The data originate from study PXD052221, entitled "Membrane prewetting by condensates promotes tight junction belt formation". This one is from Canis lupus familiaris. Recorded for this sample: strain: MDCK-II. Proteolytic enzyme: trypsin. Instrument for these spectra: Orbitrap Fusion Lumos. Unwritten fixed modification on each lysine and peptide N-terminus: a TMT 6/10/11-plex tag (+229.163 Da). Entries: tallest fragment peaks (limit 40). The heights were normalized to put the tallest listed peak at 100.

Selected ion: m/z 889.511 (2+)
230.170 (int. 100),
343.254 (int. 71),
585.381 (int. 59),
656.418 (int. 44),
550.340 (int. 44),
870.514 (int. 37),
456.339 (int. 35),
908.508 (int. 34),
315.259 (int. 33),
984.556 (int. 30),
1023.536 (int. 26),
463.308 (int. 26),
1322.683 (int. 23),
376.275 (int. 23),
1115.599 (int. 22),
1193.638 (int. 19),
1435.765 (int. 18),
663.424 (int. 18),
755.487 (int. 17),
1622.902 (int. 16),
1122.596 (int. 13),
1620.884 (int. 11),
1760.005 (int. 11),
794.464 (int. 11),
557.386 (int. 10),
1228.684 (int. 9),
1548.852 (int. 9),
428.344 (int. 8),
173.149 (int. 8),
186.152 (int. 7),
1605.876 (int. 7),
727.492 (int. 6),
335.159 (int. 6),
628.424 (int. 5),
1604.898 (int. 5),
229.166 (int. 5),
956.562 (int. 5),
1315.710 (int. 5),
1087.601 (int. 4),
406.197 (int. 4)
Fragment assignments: 230.170 -> whole tag, 315.259 -> a1, 343.254 -> b1, 376.275 -> y1, 428.344 -> a2, 456.339 -> b2, 463.308 -> y2, 550.340 -> y3, 557.386 -> a3, 585.381 -> b3, 628.424 -> a4, 656.418 -> b4, 663.424 -> y4, 727.492 -> a5, 755.487 -> b5, 794.464 -> y5, 870.514 -> b6, 908.508 -> y6, 956.562 -> a7, 984.556 -> b7, 1023.536 -> y7, 1087.601 -> a8, 1115.599 -> b8, 1122.596 -> y8, 1193.638 -> y9, 1228.684 -> b9, 1315.710 -> b10, 1322.683 -> y10, 1435.765 -> y11
Putative peptide: LIEAVDNMLSSK (99%)
Modifications: only the fixed ones
Explained intensity: 90%
Bonds covered: 11 of 11
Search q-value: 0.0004
Taxon: Canis lupus
Neutral mass: 1777.007 Da
Residues whose order the peaks leave open: none